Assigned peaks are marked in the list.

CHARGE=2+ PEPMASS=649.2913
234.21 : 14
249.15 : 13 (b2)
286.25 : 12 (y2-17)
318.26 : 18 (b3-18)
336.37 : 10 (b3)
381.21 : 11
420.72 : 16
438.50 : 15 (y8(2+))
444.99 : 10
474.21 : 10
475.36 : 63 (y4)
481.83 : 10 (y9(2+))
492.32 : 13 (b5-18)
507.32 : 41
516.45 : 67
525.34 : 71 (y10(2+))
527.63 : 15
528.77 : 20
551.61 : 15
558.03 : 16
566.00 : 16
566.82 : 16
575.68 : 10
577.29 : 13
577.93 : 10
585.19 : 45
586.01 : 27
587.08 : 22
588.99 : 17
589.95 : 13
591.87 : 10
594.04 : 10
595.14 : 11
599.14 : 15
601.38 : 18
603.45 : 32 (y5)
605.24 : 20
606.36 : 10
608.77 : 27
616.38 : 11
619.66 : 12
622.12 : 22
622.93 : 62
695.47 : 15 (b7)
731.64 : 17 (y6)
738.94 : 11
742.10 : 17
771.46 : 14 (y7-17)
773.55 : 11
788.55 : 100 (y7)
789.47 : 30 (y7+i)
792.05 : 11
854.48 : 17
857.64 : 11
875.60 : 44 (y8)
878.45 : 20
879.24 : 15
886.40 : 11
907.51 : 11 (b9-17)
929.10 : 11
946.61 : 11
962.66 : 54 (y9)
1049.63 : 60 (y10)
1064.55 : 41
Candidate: FTSSSGQQTAQR
Certainty: almost certain
Could also be: none
Calculated mass: 1296.6058 Da; Error: -29.1 ppm; Matched intensity: 42%; Bond coverage: 7 of 11; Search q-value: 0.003; Source protein: Complement C3 (C3, P01024); Species: Homo sapiens; Observed mass: 1296.568 Da

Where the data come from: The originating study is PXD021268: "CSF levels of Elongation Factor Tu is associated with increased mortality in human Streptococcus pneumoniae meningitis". The sample was obtained from Homo sapiens. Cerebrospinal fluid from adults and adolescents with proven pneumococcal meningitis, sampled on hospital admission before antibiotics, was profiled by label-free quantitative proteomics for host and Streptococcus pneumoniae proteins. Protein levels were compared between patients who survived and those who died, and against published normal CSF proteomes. Enzyme used for proteolysis: trypsin. Data were collected with CID fragmentation on LTQ Orbitrap. Fragment masses are of low resolution, good to about 0.5 m/z.